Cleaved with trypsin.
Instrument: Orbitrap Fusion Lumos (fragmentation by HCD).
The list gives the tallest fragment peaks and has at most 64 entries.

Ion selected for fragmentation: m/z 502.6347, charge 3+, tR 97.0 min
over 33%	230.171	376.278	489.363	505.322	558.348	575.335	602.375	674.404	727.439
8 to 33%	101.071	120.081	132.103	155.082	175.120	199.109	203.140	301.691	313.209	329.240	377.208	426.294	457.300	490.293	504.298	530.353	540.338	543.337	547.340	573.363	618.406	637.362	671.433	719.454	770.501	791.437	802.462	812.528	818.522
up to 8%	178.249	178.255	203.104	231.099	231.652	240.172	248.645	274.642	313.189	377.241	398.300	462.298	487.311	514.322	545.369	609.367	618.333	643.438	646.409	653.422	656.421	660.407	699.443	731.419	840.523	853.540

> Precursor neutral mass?
Subtract 1.00728 from the m/z and multiply the result by 3: 1504.882 Da.

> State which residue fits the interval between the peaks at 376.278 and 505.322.
Measured gap 129.044 versus residue mass 129.043: a match to glutamate (E).

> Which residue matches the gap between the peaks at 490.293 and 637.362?
The difference is 147.069, which corresponds to phenylalanine (F), residue mass 147.068.

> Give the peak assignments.
y1 at 376.278 | y2 at 505.322 | y3 at 602.375 | y3²⁺ at 301.691 | b1 at 377.208 | b2 at 490.293 | b3 at 637.362 | b5 at 791.437 | y2-H2O at 487.311 | b2-CH4SO at 426.294 | b3-CH4SO at 573.363 | b5-CH4SO at 727.439 | b6-CH4SO at 840.523 | a2 at 462.298 | a3 at 609.367 | imm(F) at 120.081 | cleaved tag at 230.171

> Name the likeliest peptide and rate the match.
[TMT6plex]-M[Oxidation]IFPGLPEK[TMT6plex] [0.99]

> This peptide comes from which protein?
ATP-dependent helicase/deoxyribonuclease subunit B (addB, B8FXD8), residues 680 to 688.